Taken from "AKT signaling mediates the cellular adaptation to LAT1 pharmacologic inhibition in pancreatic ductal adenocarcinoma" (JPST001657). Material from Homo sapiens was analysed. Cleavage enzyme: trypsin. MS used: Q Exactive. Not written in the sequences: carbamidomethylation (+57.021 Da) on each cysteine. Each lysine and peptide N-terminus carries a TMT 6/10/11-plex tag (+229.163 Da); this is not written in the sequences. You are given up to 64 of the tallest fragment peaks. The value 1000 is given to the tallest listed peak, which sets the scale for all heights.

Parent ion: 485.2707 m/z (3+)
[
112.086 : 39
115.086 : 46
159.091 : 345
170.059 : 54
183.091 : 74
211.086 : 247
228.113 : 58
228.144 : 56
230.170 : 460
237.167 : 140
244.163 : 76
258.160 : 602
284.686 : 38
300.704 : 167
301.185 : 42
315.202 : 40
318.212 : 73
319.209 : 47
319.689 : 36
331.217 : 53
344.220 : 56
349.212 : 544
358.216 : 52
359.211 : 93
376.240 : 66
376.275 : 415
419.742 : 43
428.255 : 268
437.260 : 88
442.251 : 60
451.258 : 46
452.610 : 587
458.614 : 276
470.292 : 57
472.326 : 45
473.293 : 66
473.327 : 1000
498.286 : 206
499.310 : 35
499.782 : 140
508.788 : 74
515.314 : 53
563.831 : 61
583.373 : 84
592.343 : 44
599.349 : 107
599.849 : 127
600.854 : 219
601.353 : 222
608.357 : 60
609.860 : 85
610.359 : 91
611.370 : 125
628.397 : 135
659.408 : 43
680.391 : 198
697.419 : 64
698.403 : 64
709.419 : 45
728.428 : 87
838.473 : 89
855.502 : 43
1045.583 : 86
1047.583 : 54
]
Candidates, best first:
#1 ERLS(ph)WPK, confident
Chemical formula: C58[13C]8H107N14[15N]2O18P | Calculated mass: 1452.7896 Da | Error: +0.5 ppm | Share of listed intensity explained: 56% | Species: Homo sapiens | Observed mass: 1452.790 Da | Stretches of unproven order: none
Fragment ions:
[
112.086 : 39 = immonium R-NH3
115.086 : 46 = n/a
159.091 : 345 = immonium W
170.059 : 54 = n/a
183.091 : 74 = n/a
211.086 : 247 = n/a
228.113 : 58 = n/a
228.144 : 56 = n/a
230.170 : 460 = tag ion
237.167 : 140 = y2++
244.163 : 76 = n/a
258.160 : 602 = b2++
284.686 : 38 = n/a
300.704 : 167 = n/a
301.185 : 42 = n/a
315.202 : 40 = n/a
318.212 : 73 = n/a
319.209 : 47 = n/a
319.689 : 36 = n/a
331.217 : 53 = a1
344.220 : 56 = n/a
349.212 : 544 = b4-H3PO4++
358.216 : 52 = n/a
359.211 : 93 = b1
376.240 : 66 = n/a
376.275 : 415 = y1
419.742 : 43 = n/a
428.255 : 268 = n/a
437.260 : 88 = n/a
442.251 : 60 = b5-H3PO4++
451.258 : 46 = n/a
452.610 : 587 = prec-H3PO4+++
458.614 : 276 = n/a
470.292 : 57 = n/a
472.326 : 45 = n/a
473.293 : 66 = n/a
473.327 : 1000 = y2
498.286 : 206 = b2-NH3
499.310 : 35 = y6-H3PO4++
499.782 : 140 = n/a
508.788 : 74 = n/a
515.314 : 53 = b2
563.831 : 61 = n/a
583.373 : 84 = n/a
592.343 : 44 = n/a
599.349 : 107 = n/a
599.849 : 127 = n/a
600.854 : 219 = n/a
601.353 : 222 = n/a
608.357 : 60 = n/a
609.860 : 85 = n/a
610.359 : 91 = n/a
611.370 : 125 = b3-NH3
628.397 : 135 = b3
659.408 : 43 = y3
680.391 : 198 = n/a
697.419 : 64 = b4-H3PO4
698.403 : 64 = n/a
709.419 : 45 = n/a
728.428 : 87 = y4-H3PO4
838.473 : 89 = n/a
855.502 : 43 = n/a
1045.583 : 86 = n/a
1047.583 : 54 = n/a
]